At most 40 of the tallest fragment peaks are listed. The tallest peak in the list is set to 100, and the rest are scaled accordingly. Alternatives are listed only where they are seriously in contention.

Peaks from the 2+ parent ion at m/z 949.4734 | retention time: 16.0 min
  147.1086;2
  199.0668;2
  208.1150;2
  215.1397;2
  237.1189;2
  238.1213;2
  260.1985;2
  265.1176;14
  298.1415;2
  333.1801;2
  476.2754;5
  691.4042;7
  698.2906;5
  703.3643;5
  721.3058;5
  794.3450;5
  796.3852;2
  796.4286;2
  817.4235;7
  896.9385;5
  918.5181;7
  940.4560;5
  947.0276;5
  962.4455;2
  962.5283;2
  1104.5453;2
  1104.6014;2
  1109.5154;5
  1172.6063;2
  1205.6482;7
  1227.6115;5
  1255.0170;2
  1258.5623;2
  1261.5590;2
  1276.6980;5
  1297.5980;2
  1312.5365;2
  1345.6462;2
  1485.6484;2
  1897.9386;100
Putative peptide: TYLDEATGEQVSKSELK
Posterior probability: 99%
Mods: none
Intensity explained: 30%
Backbone bonds with an ion: 9 of 16
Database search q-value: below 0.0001
Measured neutral mass: 1896.932 Da
Order not shown by the fragments: T1-Y2, L3-D4, G8-E9, Q10-V11, S12-K13, S14-E15, L16-K17
Ion assignments: {"237.1189": "a_2+", "260.1985": "y_2+", "265.1176": "b_2+", "476.2754": "y_4+", "691.4042": "y_6+", "703.3643": "y_13++", "794.3450": "b_7+", "817.4235": "y_15++", "918.5181": "y_8+", "940.4560": "precursor-H2O++", "1104.6014": "y_10+", "1205.6482": "y_11+", "1276.6980": "y_12+"}

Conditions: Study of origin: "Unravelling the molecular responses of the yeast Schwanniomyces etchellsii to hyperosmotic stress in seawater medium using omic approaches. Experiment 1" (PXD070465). Conditions of this sample: organism: Schwanniomyces etchellsii; strain: CECT 11406; material: yeast cells. The proteins were cleaved with trypsin. Spectra from TripleTOF 6600+.